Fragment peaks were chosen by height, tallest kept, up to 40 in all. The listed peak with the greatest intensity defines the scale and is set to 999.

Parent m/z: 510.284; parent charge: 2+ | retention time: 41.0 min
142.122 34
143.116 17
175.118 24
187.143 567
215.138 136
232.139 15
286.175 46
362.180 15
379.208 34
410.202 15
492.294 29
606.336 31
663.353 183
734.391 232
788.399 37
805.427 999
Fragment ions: 175.118 y1, 232.139 y2, 379.208 y3, 492.294 y4, 606.336 y5, 663.353 y6, 734.391 y7, 805.427 y8, 215.138 b2, 286.175 b3, 362.180 y3-NH3, 788.399 y8-NH3, 187.143 a2
Match: TIAAGNLFGR - very strong
Modifications: none | Monoisotopic mass: 1018.5560 Da | Share of listed intensity explained: 97% | Cleavages seen: 8 of 9 | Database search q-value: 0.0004 | Measured neutral mass: 1018.553 Da | Order not fixed by the main ion series: T1-I2

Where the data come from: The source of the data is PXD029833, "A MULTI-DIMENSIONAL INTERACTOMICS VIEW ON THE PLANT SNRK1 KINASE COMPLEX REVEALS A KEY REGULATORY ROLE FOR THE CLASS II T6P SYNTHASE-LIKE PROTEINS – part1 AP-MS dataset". Sample organism: Arabidopsis thaliana. Protease used: trypsin.